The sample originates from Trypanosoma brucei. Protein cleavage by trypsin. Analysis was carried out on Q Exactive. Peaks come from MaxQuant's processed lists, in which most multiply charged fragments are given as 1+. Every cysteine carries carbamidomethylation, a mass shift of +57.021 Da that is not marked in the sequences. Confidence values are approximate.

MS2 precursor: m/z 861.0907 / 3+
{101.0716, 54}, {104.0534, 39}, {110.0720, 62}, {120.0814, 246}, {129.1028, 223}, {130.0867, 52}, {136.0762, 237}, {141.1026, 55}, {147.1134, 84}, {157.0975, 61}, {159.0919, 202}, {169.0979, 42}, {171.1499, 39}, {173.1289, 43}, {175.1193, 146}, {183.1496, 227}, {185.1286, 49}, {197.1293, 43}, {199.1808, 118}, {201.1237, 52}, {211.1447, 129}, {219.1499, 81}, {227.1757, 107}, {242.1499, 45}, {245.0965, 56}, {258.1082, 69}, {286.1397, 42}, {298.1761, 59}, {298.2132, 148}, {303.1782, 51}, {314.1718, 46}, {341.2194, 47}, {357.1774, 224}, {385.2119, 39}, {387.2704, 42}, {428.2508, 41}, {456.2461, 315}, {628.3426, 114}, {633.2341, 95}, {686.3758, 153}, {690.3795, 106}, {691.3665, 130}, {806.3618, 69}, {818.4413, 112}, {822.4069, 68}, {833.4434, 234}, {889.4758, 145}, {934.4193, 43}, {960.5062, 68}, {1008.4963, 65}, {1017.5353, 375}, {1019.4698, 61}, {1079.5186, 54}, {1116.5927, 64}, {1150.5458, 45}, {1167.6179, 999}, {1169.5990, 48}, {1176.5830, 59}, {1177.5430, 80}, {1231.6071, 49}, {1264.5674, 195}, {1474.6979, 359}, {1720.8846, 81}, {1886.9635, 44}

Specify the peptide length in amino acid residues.
Residues: 23.

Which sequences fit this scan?
KTDEVIFPM[Oxidation]SWDVGAAQSTDVLR
Confidence in the match: confident, 98%
Next best: none

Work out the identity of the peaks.
175.1193 -> y1 | 387.2704 -> y3 | 690.3795 -> y6 | 818.4413 -> y7 | 889.4758 -> y8 | 960.5062 -> y9 | 1017.5353 -> y10 | 1116.5927 -> y11 | 1231.6071 -> y12 | 1176.5830 -> y21^2 | 686.3758 -> b6 | 833.4434 -> b7 | 633.2341 -> int(PM[Oxidation]SWD) | 101.0716 -> imm(Q) | 104.0534 -> imm(M) | 120.0814 -> imm(F) | 159.0919 -> imm(W)